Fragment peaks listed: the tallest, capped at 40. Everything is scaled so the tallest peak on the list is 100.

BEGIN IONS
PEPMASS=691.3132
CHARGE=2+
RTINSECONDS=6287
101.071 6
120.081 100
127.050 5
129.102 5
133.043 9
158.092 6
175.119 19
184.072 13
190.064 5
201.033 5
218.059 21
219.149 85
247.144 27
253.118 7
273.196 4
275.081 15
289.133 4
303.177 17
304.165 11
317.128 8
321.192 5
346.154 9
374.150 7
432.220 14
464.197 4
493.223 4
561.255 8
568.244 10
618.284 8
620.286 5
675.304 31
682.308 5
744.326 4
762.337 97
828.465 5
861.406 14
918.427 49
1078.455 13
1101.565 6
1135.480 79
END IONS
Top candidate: FVGC(+57.02)GVSGGEEGAR, 99%
Monoisotopic mass: 1380.6092 Da | Explained intensity: 89% | Protein match: 6-phosphogluconate dehydrogenase, decarboxylating (Bm13964, A0A1I9G2L1) | Position in protein: 128-141
Peak assignments: y1 at 175.119, y3 at 303.177, y4 at 432.220, y6 at 618.284, y7 at 675.304, y8 at 762.337, y9 at 861.406, y10 at 918.427, y11 at 1078.455, y12 at 1135.480, y12++ at 568.244, b2 at 247.144, b3 at 304.165, b4 at 464.197, b6 at 620.286, y1-NH3 at 158.092, y8-H2O at 744.326, a2 at 219.149, parent-H2O++ at 682.308, int(GC(+57.02)-CO) at 190.064, int(GC(+57.02)) at 218.059, int(GC(+57.02)G) at 275.081, int(VGC(+57.02)) at 317.128, int(VGC(+57.02)G) at 374.150, imm(F) at 120.081, imm(C(cam)) at 133.043

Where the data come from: The material is from Brugia malayi. Experimental condition: material: whole worms; time: adult male; treatment: PNGase F deglycosylation in 18O water; extract: total tryptic peptides (no enrichment). Cleaved with trypsin. These spectra were measured on Q Exactive.